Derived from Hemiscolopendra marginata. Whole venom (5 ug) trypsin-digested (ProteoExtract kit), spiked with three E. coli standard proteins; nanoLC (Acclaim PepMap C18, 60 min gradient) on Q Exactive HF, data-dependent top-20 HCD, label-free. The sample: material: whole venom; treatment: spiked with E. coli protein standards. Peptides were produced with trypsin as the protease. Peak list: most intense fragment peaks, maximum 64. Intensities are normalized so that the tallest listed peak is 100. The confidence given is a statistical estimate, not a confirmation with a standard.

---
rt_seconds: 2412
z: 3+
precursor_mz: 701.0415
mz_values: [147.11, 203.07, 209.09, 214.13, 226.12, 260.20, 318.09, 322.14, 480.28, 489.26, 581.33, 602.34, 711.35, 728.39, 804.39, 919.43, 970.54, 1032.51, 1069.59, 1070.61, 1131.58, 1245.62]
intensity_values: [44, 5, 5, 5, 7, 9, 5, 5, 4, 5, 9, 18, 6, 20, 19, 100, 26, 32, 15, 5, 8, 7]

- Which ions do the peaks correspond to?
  {"y1": 147.11, "y2": 260.20, "y4": 480.28, "y5": 581.33, "y6": 728.39, "y8": 970.54, "y9": 1069.59, "b2": 214.13, "b4": 489.26, "b5": 602.34, "b7": 804.39, "b8": 919.43, "b9": 1032.51, "b10": 1131.58, "b11": 1245.62, "SD internal": 203.07, "SDD internal": 318.09, "TGY internal": 322.14}

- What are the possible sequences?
  GRQFLSDDIVNKFTGYLK
ID confidence: 0.99

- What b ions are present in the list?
  b2, b4, b5, b7, b8, b9, b10 and b11.